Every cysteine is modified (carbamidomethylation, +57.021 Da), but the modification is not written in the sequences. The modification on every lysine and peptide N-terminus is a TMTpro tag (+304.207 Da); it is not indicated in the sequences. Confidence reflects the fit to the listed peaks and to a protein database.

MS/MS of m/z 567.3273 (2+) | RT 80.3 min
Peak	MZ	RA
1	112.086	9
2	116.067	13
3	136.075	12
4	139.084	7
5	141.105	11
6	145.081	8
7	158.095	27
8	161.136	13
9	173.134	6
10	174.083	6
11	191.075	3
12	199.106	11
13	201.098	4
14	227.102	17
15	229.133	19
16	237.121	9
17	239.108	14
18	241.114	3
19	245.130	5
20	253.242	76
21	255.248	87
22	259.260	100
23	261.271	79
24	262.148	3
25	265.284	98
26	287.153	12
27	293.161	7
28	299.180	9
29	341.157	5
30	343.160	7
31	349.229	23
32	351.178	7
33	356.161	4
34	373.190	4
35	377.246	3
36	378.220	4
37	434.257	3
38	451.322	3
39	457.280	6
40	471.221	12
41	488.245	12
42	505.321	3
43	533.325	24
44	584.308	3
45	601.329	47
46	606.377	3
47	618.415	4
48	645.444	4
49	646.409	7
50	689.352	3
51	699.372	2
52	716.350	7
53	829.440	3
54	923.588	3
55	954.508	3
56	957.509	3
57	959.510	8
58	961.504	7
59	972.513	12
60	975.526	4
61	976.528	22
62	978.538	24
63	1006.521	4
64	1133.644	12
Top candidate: LDIPESR
Match confidence: 95%
Modified residues: only the fixed ones | Calculated monoisotopic mass: 1132.6413 Da | Error: -1.1 ppm | Bond coverage: 4 of 6 | Protein's organism: Cricetulus griseus | Neutral mass: 1132.640 Da | Residues the ladder does not order: P4-E5, S6-R7
Fragment ions:
- imm. R-NH3, 112.086
- y1-NH3, 158.095
- y2, 262.148
- y4-NH3, 471.221
- y4, 488.245
- b2, 533.325
- y5-NH3, 584.308
- y5, 601.329
- a3, 618.415
- b3, 646.409
- y6, 716.350
- prec, 1133.644

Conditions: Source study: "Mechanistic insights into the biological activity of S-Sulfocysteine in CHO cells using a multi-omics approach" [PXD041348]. Source organism: Cricetulus griseus. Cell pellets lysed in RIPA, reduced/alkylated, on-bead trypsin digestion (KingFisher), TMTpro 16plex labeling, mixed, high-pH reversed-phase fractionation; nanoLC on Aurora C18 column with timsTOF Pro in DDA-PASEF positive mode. Conditions of this sample: run type: fraction series; strain: CHO-K1 GS; material: cells; extract: tryptic peptides, high pH reversed-phase fraction; fraction: fraction 1. The protein sample was treated with trypsin for digestion. The measurements were made on timsTOF Pro.